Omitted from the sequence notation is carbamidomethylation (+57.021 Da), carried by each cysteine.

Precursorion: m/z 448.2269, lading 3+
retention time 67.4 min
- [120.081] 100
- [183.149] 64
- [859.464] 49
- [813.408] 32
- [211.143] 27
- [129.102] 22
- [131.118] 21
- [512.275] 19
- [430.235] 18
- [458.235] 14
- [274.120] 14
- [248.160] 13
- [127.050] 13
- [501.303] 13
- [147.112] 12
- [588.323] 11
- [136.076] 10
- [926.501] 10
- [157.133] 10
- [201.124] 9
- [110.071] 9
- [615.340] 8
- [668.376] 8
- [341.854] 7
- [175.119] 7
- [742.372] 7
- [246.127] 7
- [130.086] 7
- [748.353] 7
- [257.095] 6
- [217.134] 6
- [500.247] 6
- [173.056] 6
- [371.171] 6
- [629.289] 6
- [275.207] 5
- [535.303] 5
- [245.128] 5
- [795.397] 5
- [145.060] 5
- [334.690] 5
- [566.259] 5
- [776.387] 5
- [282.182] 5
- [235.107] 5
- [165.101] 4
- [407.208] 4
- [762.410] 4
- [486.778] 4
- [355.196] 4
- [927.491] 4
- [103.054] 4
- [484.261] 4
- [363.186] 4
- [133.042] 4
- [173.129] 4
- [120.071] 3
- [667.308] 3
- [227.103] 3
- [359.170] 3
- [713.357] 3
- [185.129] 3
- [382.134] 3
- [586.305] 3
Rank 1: GDFPIALEHDTK, probability 0.99
Calculated mass: 1341.6565 Da; Intensity explained: 40%; Bonds covered: 10 of 11; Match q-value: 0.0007; Order not shown by the fragments: G1-D2
Ions assigned:
  147.112 y1
  248.160 y2
  363.186 y3
  500.247 y4
  629.289 y5
  742.372 y6
  813.408 y7
  407.208 y7++
  926.501 y8
  512.275 y9++
  341.854 y9+++
  173.056 b2
  129.102 y1-H2O
  130.086 y1-NH3
  795.397 y7-H2O
  145.060 a2
  282.182 internal PIA
  382.134 internal EHD
  110.071 immonium H
  120.081 immonium F

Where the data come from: Digestion enzyme: trypsin. Peptides were fragmented with HCD and the spectra were recorded on Q Exactive HF.